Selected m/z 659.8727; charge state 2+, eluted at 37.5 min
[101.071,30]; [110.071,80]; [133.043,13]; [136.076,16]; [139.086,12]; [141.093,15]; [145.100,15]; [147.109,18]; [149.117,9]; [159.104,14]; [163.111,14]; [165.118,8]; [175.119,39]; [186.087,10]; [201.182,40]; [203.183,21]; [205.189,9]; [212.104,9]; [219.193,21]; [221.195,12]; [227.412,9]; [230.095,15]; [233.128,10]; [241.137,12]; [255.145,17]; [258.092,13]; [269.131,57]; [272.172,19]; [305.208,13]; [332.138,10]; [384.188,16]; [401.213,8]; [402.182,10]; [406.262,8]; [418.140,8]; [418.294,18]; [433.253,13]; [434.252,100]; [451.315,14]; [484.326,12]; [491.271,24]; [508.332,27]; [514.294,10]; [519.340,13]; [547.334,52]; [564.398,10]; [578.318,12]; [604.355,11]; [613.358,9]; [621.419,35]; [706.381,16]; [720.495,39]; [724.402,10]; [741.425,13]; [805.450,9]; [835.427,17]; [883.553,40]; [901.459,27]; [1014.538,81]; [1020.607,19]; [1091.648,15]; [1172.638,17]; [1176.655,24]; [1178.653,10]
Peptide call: (itraq8)-IC(cam)QEVLPR
Match probability: 0.99
Not ruled out: nothing close
Calculated monoisotopic mass: 1317.7382 Da
Mass error: -5.5 ppm
Share of listed intensity explained: 19%
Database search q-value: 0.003
Observed mass: 1317.731 Da
Ion assignments: 175.119: y1 | 272.172: y2 | 484.326: y4 | 613.358: y5 | 741.425: y6 | 901.459: y7 | 418.294: b1 | 578.318: b2 | 706.381: b3 | 835.427: b4 | 255.145: y2-NH3 | 724.402: y6-NH3 | 101.071: imm(Q) | 133.043: imm(C(cam))

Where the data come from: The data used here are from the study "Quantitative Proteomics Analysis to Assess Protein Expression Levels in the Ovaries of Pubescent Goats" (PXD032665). Sample: Capra hircus. Sample conditions: strain: Anhui white goat; material: ovary; itraq mix: prepubertal and pubertal ovaries. Digest: trypsin. Data were collected on Q Exactive HF.